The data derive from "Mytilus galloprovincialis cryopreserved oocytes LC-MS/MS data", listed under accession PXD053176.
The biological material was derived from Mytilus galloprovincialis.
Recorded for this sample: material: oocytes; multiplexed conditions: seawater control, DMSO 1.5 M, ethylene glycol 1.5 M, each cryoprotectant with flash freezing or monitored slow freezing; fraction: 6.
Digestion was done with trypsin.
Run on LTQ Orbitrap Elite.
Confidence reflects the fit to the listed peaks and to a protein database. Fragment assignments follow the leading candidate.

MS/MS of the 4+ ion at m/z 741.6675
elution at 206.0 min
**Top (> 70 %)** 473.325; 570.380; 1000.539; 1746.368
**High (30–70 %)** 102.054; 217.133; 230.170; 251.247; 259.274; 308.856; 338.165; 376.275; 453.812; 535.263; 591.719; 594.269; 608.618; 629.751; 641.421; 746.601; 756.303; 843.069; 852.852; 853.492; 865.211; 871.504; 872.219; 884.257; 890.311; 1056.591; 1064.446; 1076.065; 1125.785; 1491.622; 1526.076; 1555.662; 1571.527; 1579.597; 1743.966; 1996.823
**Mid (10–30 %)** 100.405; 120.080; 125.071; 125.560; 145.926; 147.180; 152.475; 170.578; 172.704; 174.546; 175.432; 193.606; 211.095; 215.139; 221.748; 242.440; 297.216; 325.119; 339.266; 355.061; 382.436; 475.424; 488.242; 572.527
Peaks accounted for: y1 +K[+229.1629] (376.275); y2 +P (473.325); y3 +P (570.380); y4 +A (641.421); y6 +PD (853.492); b6 (871.504); b7 +E (1000.539); Imm-E (102.054); Imm-F (120.080); cleaved tag (230.170)
Rank 1: [+229.1629]-LLTGQEEVLELIANNPFPDAPPK[+229.1629]
Chance of being right: 0.90
PTMs: a TMT 6/10/11-plex tag on the N-terminus and a TMT 6/10/11-plex tag on K23 | Theoretical neutral mass: 2962.6421 Da | Error: -0.4 ppm | Bond coverage: 7 of 22 | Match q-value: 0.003 | Protein match: Lipase maturation factor (MGAL_10B069507, A0A8B6HSL3) | Measured neutral mass: 2962.641 Da | Order not fixed by the main ion series: L1-E6, V8-F17, P18-D19